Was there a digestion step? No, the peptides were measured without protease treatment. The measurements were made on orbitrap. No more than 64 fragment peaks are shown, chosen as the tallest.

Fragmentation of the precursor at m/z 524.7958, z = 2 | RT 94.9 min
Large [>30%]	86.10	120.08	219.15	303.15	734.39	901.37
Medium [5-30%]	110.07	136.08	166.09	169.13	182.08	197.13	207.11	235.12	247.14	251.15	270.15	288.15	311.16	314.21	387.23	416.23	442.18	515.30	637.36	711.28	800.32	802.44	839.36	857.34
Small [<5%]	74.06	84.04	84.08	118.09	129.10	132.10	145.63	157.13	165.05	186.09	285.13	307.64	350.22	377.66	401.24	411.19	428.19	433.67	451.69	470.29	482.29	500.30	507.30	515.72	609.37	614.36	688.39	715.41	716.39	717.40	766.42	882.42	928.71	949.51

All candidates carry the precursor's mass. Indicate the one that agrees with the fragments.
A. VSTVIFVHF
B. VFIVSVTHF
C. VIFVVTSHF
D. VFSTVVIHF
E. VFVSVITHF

VFSTVVIHF, labeled D.

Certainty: confident, 99%
Assignments: 74.06 is immonium T | 86.10 is immonium L/I | 110.07 is immonium H | 120.08 is immonium F | 166.09 is y1 | 219.15 is a2 | 247.14 is b2 | 251.15 is int(IH) | 285.13 is y2-H2O | 303.15 is y2 | 350.22 is int(VIH) | 387.23 is int(STVV) | 416.23 is y3 | 515.30 is y4 | 614.36 is y5 | 715.41 is y6 | 802.44 is y7 | 949.51 is y8